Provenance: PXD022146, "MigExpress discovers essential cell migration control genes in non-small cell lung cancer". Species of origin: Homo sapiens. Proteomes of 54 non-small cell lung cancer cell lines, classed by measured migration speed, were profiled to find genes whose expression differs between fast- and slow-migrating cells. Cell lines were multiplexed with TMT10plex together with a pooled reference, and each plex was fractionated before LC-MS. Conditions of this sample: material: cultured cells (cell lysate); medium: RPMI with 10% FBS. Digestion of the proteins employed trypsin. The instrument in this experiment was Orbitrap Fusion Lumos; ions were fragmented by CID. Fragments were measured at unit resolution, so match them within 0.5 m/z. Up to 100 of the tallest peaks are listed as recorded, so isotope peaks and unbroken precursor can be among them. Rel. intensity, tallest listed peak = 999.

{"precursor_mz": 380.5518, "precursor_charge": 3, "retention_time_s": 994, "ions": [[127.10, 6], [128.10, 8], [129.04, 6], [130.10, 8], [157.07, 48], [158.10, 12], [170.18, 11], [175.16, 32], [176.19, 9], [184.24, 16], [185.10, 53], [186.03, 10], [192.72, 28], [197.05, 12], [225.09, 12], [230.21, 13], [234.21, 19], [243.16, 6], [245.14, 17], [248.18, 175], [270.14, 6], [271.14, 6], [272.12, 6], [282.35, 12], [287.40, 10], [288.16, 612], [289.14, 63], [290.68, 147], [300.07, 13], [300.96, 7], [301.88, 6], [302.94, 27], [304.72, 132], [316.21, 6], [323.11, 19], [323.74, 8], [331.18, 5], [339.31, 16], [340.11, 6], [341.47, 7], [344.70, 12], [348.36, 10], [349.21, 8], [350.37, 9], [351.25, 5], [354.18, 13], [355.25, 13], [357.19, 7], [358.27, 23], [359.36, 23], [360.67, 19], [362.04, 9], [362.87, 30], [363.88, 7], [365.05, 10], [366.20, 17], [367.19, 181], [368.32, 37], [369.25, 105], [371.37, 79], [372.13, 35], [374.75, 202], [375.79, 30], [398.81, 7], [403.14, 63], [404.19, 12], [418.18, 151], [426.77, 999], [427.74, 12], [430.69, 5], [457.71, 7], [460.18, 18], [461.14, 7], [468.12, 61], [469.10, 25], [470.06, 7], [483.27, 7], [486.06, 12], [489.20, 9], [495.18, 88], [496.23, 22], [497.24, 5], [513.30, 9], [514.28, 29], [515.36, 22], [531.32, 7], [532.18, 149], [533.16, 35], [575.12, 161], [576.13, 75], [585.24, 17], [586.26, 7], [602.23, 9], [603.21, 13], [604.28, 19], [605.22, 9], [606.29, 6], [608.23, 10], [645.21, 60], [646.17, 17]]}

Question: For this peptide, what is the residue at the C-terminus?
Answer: R, that is, arginine.

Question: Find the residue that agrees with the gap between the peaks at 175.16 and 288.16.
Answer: It works out to 113.00, which fits leucine or isoleucine (L/I) (residue mass 113.08).

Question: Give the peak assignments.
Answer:
| m/z | ion |
|---|---|
| 175.16 | y1 |
| 288.16 | y2 |
| 403.14 | y3 |
| 532.18 | y4 |
| 645.21 | y5 |
| 367.19 | b1 |
| 495.18 | b2 |
| 248.18 | b2++ |
| 304.72 | b3++ |
| 369.25 | b4++ |
| 426.77 | b5++ |
| 157.07 | y1-H2O |
| 418.18 | b5-NH3++ or b5-H2O++ |
| 374.75 | precursor-H2O+++ |
| 368.32 | b1 M+1 |
| 404.19 | y3 M+1 |
| 496.23 | b2 M+1 |
| 533.16 | y4 M+1 |
| 646.17 | y5 M+1 |

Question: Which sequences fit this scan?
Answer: [TMT6plex]-HQLEDLR - secure, 99%

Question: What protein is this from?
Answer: RNA-binding protein 12B (RBM12B, Q8IXT5), residues 529 to 535.

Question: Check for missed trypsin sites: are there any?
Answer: None.

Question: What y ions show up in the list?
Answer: y1, y2, y3, y4 and y5.

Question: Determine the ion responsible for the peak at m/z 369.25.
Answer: The peak at m/z 369.25 comes from b4++, that is, the first 4 residues (HQLE), charge 2+.